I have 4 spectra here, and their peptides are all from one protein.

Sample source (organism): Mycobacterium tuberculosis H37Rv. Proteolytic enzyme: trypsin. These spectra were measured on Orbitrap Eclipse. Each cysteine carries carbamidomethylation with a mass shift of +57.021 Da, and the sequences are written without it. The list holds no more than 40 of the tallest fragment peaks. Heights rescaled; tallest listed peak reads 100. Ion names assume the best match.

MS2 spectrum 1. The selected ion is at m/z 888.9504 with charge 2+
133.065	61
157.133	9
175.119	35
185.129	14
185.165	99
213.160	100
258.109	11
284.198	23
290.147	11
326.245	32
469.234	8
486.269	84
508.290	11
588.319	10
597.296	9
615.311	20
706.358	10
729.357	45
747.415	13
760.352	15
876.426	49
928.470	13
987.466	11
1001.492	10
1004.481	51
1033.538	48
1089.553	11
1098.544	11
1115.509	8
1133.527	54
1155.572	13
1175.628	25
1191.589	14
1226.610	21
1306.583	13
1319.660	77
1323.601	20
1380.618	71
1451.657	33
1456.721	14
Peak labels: {"y1": 175.119, "y2": 290.147, "y4": 486.269, "y5": 615.311, "y6": 729.357, "y7": 876.426, "y8": 1004.481, "y9": 1133.527, "y10": 1323.601, "y11": 1380.618, "y12": 1451.657, "b2": 213.160, "b3": 326.245, "y5-18": 597.296, "y9-18": 1115.509, "y10-17": 1306.583, "a2": 185.165, "internal LA-28": 157.133, "internal LA": 185.129, "internal EQ": 258.109}
Peptide call: VLLAGW[Trp->Kynurenin]EQFNEPVDR (confidence 90%)

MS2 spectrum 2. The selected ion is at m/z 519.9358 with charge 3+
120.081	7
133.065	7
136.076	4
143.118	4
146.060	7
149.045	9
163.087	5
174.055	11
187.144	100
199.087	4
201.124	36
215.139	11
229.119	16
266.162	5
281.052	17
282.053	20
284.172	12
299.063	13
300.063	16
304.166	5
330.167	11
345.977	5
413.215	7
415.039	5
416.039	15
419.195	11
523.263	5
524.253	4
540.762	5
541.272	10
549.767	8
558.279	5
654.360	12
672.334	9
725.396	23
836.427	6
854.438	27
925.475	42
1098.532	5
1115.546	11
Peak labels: {"y2": 284.172, "y3": 413.215, "y4": 541.272, "y5": 654.360, "y6": 725.396, "y7": 854.438, "y8": 925.475, "y9": 1115.546, "y9(2+)": 558.279, "y11(2+)": 672.334, "b2": 215.139, "b3": 330.167, "y2-18": 266.162, "y4-18": 523.263, "y4-17": 524.253, "y7-18": 836.427, "y9-17": 1098.532, "y9-17(2+)": 549.767, "a2": 187.144, "internal LD-28": 201.124, "internal LD": 229.119, "internal LW[Trp->Kynurenin]": 304.166, "internal DLW[Trp->Kynurenin]": 419.195}
Peptide call: TLDLW[Trp->Kynurenin]AEALQEHK (confidence 90%)

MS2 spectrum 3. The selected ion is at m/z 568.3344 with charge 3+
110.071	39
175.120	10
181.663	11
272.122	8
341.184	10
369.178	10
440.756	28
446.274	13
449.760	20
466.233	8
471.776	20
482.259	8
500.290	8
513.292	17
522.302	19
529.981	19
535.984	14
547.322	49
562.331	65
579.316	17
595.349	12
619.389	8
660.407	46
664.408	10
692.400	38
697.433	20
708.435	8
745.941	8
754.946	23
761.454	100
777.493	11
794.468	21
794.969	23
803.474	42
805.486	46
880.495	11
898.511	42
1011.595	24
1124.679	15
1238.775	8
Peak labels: {"y1": 175.120, "y4": 446.274, "y5": 547.322, "y6": 660.407, "y7": 761.454, "y8": 898.511, "y8(2+)": 449.760, "y9": 1011.595, "y10": 1124.679, "y11(2+)": 619.389, "y13(2+)": 697.433, "y14(2+)": 754.946, "y15(2+)": 803.474, "y15(3+)": 535.984, "b5": 466.233, "b6": 579.316, "b7": 692.400, "b8": 805.486, "b9(2+)": 471.776, "b10(2+)": 522.302, "y8-18(2+)": 440.756, "y14-18(2+)": 745.941, "y15-18(2+)": 794.468, "b10-18(2+)": 513.292, "a7": 664.408, "a8": 777.493, "precursor-18(3+)": 562.331, "internal PDGV": 369.178, "internal PDGVL": 482.259, "internal PDGVLL": 595.349, "imm(H)": 110.071, "y15-18(2+) 13C": 794.969}
Peptide call: PPDGVLLLHTITGLTR (confidence 99%)

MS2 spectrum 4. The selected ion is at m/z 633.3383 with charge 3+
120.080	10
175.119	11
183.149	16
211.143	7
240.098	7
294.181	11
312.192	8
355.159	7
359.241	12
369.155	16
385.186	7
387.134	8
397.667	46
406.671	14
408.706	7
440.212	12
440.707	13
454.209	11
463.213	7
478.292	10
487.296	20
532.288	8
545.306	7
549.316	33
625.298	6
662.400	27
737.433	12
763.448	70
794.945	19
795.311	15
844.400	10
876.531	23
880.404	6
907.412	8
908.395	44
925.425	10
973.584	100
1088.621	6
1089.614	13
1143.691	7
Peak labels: {"y1": 175.119, "y3": 359.241, "y4": 549.316, "y5": 662.400, "y6": 763.448, "y7": 876.531, "y8": 973.584, "y8(2+)": 487.296, "y10": 1143.691, "b7(2+)": 406.671, "b8": 925.425, "b8(2+)": 463.213, "y4-17": 532.288, "y8-18(2+)": 478.292, "b2-17": 240.098, "b3-17": 387.134, "b6-18(2+)": 369.155, "b7-17": 795.311, "b7-18(2+)": 397.667, "b8-18": 907.412, "b8-17": 908.395, "b8-18(2+)": 454.209, "internal LP-28": 183.149, "internal LP": 211.143, "internal PLT-18": 294.181, "internal PLT": 312.192}
Peptide call: QQM[Oxidation]VDHGLPLTLW[Trp->Kynurenin]LAR (confidence 90%)

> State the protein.
Cyclopropane mycolic acid synthase MmaA2 (mmaA2, Q79FX6).

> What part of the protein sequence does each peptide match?
VLLAGWEQFNEPVDR (118-132), PPDGVLLLHTITGLTR (159-174), QQMVDHGLPLTLWLAR (175-190), TLDLWAEALQEHK (235-247).

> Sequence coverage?
60 of the 287 residues, or 21%.